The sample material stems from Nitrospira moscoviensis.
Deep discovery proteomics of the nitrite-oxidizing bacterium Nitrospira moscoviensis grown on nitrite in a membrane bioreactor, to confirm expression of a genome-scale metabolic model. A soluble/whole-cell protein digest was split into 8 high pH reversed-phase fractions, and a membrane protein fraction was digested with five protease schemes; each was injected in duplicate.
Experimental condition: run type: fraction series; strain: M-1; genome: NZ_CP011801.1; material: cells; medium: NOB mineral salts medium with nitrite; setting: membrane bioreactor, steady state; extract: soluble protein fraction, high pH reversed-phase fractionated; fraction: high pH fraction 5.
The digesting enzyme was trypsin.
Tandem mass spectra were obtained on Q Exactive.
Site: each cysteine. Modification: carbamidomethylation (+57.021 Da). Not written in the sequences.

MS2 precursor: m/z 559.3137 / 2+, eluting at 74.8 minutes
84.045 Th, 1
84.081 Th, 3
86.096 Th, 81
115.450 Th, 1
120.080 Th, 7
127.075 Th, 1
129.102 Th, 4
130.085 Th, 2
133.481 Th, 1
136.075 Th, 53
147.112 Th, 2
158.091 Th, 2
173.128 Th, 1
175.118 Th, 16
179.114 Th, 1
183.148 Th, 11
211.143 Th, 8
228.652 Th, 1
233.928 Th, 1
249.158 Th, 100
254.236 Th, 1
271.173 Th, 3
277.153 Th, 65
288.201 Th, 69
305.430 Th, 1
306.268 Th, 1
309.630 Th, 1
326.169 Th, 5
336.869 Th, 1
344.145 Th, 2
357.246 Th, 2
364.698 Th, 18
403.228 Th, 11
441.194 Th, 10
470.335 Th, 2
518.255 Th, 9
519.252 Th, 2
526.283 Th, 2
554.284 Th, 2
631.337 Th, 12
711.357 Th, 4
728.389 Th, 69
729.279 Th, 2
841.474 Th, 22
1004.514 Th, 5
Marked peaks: y1 (175.118); y2 (288.201); y3 (403.228); y4 (518.255); y5 (631.337); y6 (728.389); y6^2 (364.698); y7 (841.474); b2 (277.153); y1-17 (158.091); y2-17 (271.173); y6-17 (711.357); a2 (249.158); int(LP-28) (183.148); int(LP) (211.143); int(PLD) (326.169); int(LDD) (344.145); int(PLDD) (441.194); imm(L/I) (86.096); imm(Y) (136.075)
Leading candidate: IYLPLDDLR [0.99]
Modifications: none; Calculated mass: 1116.6179 Da; Precursor mass error: -4.5 ppm; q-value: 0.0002; From protein: Phytoene synthase (crtB, A0A0K2GA75); Organism: Nitrospira moscoviensis; Observed mass: 1116.613 Da